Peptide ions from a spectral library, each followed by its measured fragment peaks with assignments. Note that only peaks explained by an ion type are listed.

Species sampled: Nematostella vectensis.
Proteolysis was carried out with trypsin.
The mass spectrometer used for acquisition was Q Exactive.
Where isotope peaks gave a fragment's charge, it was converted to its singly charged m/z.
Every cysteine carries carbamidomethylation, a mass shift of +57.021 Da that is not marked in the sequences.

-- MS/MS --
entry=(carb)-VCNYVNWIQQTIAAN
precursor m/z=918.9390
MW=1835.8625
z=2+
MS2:
133.061/75 [y1]
136.076/17 [immonium Y]
143.081/16 [b1]
187.072/15 [y2-NH3]
204.099/18 [y2]
275.133/11 [y3]
303.114/19 [b2]
370.210/11 [y4-H2O]
417.155/24 [b3]
438.148/11 [int. CNY]
580.217/100 [b4]
679.288/16 [b5]
979.419/20 [b7]
P(correct): 90%

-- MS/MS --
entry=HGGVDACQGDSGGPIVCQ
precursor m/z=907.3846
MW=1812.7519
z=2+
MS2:
130.050/15 [y1-NH3]
133.043/9 [immonium C(cam)]
147.076/21 [y1]
183.149/28 [int. PI-CO]
211.144/6 [int. PI]
232.112/8 [int. VC-CO]
260.107/33 [int. VC]
289.096/47 [y2-H2O]
290.078/20 [y2-NH3]
307.107/100 [y2]
406.175/20 [y3]
466.205/9 [b5]
537.240/7 [b6]
616.312/10 [y5]
697.273/14 [b7]
825.331/22 [b8]
997.381/20 [b10]
1084.409/10 [b11]
1123.418/6 [b12-H2O]
1141.430/9 [b12]
1180.442/8 [b13-H2O]
1198.455/76 [b13]
1380.597/18 [a15]
1408.590/59 [b15]
1479.660/9 [a16]
1507.654/46 [b16]
P(correct): 99%

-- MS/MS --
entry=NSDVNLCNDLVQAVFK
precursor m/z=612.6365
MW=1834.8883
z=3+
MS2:
129.103/62 [y1-H2O]
133.043/40 [immonium C(cam)]
147.113/24 [y1]
185.165/56 [int. LV-CO]
202.082/45 [b2]
213.160/52 [int. LV]
228.134/32 [int. NL]
294.181/59 [y2]
299.172/38 [int. VQA]
317.109/21 [b3]
390.107/28 [int. CND]
393.249/24 [y3]
416.178/24 [b4]
464.286/36 [y4]
530.220/21 [b5]
575.319/27 [y5-NH3]
592.346/55 [y5]
626.277/21 [b6-NH3]
643.306/31 [b6]
691.414/100 [y6]
804.500/34 [y7]
919.523/20 [y8]
1032.407/17 [b9]
1033.571/20 [y9]
P(correct): 99%